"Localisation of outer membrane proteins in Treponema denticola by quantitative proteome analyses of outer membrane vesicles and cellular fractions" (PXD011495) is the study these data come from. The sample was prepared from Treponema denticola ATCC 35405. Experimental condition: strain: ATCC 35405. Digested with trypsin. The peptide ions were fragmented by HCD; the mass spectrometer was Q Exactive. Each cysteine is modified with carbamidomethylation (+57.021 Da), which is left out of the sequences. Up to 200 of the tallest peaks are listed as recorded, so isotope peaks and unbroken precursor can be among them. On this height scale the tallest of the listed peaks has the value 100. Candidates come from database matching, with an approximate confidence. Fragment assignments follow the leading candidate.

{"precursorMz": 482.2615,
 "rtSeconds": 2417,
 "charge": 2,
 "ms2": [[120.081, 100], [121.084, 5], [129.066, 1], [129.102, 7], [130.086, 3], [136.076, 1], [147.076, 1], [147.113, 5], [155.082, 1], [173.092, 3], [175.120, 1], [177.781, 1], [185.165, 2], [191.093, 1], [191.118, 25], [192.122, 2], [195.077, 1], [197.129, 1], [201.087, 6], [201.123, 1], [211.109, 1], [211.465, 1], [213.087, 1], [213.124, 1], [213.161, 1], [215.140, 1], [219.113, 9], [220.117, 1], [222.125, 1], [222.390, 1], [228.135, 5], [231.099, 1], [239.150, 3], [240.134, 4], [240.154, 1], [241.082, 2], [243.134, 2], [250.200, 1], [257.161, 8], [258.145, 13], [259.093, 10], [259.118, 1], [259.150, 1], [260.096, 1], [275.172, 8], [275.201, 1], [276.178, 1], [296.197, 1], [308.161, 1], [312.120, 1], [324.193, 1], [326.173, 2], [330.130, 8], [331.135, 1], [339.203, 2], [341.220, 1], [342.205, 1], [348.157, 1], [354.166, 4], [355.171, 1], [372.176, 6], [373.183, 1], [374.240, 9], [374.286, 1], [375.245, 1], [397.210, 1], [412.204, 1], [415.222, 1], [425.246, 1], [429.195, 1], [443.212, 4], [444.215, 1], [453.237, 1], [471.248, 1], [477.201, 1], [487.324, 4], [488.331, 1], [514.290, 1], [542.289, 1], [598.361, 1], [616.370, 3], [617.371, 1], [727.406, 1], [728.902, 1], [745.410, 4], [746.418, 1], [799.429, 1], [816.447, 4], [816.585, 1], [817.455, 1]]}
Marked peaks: 147.113 (y1), 275.172 (y2), 374.240 (y3), 487.324 (y4), 616.370 (y5), 745.410 (y6), 816.447 (y7), 219.113 (b2), 348.157 (b3), 477.201 (b4), 129.102 (y1-H2O), 130.086 (y1-NH3), 257.161 (y2-H2O), 258.145 (y2-NH3), 598.361 (y5-H2O), 727.406 (y6-H2O), 191.118 (a2), 173.092 (int. AE-CO), 185.165 (int. IV-CO), 201.087 (int. AE), 213.161 (int. IV), 215.140 (int. EI-CO), 228.135 (int. VQ), 231.099 (int. EE-CO), 241.082 (int. EE-H2O), 243.134 (int. EI), 259.093 (int. EE), 312.120 (int. AEE-H2O), 324.193 (int. EIV-H2O), 330.130 (int. AEE), 341.220 (int. IVQ), 342.205 (int. EIV), 354.166 (int. EEI-H2O), 372.176 (int. EEI), 443.212 (int. AEEI), 471.248 (int. EEIV), 120.081 (Imm-F), 121.084 (Imm-F iso1), 192.122 (a2 iso1), 220.117 (b2 iso1), 259.150 (y2-NH3 iso1), 260.096 (int. EE iso1), 331.135 (int. AEE iso1), 355.171 (int. EEI-H2O iso1), 373.183 (int. EEI iso1), 375.245 (y3 iso1), 444.215 (int. AEEI iso1), 488.331 (y4 iso1), 617.371 (y5 iso1), 746.418 (y6 iso1), 817.455 (y7 iso1)
Proposed sequence: FAEEIVQK, confident, 99%
Modifications: none
Calculated mass: 962.5073 Da
Bond coverage: 7 of 7
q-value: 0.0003
Neutral mass: 962.508 Da